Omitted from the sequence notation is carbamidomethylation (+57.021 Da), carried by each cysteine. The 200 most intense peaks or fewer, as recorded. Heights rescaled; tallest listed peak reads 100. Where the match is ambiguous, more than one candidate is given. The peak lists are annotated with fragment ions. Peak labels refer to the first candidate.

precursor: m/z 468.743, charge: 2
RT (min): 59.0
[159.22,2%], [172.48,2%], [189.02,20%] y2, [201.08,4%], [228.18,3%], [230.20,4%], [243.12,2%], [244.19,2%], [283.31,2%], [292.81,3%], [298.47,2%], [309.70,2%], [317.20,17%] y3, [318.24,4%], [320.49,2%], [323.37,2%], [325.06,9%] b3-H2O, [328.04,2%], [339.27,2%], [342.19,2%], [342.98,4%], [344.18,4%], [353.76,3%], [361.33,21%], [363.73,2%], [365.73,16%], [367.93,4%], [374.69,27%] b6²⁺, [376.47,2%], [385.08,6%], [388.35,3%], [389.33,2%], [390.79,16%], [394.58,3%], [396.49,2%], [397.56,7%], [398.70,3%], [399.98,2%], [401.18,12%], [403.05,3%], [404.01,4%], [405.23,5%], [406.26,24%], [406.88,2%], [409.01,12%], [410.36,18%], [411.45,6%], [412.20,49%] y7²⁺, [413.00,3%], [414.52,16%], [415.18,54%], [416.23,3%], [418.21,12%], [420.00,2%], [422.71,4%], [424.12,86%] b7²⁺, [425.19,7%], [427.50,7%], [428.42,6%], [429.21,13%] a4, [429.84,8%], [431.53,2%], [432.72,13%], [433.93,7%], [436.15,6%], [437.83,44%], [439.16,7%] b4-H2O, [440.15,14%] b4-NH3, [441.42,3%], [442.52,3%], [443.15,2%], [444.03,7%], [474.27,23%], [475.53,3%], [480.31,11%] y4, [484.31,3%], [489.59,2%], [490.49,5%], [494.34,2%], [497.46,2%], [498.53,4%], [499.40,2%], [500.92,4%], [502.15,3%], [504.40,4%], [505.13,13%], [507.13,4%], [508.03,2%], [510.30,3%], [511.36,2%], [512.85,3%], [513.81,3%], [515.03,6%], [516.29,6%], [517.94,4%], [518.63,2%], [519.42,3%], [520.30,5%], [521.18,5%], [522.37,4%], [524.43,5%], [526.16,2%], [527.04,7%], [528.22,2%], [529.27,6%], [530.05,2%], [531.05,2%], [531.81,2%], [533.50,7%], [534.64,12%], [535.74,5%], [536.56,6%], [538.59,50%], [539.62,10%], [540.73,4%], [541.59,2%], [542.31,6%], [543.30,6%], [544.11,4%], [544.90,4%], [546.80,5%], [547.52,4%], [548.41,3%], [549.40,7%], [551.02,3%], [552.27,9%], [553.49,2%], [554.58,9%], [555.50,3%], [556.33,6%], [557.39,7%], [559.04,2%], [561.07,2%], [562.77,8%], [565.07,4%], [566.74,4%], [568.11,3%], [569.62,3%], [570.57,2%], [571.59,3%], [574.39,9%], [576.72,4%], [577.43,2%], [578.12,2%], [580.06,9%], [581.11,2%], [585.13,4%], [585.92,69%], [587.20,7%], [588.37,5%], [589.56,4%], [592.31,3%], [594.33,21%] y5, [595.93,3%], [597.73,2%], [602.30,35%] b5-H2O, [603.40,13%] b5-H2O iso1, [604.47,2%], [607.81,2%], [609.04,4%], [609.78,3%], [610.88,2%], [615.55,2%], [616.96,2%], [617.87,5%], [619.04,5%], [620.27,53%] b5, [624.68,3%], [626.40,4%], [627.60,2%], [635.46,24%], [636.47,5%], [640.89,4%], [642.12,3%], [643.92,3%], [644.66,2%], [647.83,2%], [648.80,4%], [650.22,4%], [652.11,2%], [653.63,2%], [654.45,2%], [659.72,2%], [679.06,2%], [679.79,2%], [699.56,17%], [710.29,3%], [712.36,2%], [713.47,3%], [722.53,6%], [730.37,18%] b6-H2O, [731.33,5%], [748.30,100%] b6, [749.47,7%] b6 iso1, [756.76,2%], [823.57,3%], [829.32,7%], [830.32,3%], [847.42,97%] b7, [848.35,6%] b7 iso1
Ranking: {"[Acetyl]-ATQNYKVA": "99%"}
PTMs: acetylation on the N-terminus | Theoretical neutral mass: 935.4712 Da | Explained intensity: 36% | Backbone bonds with an ion: 6 of 7 | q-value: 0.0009 | Protein match: Adenosylhomocysteinase (pi047, O13639) | Location: 2-9 | Taxon: Schizosaccharomyces pombe | Order not shown by the fragments: T2-Q3

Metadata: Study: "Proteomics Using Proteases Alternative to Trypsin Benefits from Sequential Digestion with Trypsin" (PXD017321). Sampled organism(s): Schizosaccharomyces pombe OY26. The sample: strain: oy26; material: whole cell lysate; extract: in-gel digest with AspN. Protease used: Asp-N. The mass spectrometer used was LTQ Orbitrap Elite, with CID as the fragmentation method. Expect fragment mass errors of up to 0.5 m/z.